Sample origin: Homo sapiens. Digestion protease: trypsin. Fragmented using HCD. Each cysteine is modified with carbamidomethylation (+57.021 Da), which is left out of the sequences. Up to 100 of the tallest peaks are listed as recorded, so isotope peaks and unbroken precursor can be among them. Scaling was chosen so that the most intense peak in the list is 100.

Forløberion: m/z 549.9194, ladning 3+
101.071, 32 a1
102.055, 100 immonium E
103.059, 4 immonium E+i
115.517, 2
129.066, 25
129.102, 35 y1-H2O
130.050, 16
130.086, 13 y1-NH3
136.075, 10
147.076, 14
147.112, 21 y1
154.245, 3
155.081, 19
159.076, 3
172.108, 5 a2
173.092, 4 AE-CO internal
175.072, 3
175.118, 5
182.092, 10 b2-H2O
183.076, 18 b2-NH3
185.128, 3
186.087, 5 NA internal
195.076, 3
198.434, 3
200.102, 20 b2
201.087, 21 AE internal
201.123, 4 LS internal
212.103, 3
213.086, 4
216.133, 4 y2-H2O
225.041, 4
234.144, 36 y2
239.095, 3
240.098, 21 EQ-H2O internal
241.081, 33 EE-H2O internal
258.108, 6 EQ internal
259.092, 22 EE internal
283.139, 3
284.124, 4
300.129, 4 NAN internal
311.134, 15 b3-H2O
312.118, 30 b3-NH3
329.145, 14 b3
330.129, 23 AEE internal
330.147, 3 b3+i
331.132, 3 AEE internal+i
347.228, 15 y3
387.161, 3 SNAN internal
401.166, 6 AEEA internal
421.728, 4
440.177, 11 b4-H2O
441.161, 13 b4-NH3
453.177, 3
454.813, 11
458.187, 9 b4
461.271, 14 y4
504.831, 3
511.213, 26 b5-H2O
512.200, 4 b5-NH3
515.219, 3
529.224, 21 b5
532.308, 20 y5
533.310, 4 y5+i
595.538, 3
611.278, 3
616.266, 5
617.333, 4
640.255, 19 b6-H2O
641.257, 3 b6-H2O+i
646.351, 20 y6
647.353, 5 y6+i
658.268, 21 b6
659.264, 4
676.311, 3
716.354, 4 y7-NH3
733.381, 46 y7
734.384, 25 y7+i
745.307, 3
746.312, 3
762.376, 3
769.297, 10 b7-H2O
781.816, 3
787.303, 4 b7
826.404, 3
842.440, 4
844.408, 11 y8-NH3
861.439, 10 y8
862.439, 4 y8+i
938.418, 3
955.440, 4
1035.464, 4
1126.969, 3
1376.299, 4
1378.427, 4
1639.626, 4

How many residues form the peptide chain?
15 residues in total.

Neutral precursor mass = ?
Result 1646.736 Da; calc: (m/z − 1.00728) × 3.

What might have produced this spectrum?
QAEEAEEQSNANLSK
How sure: confident, 99%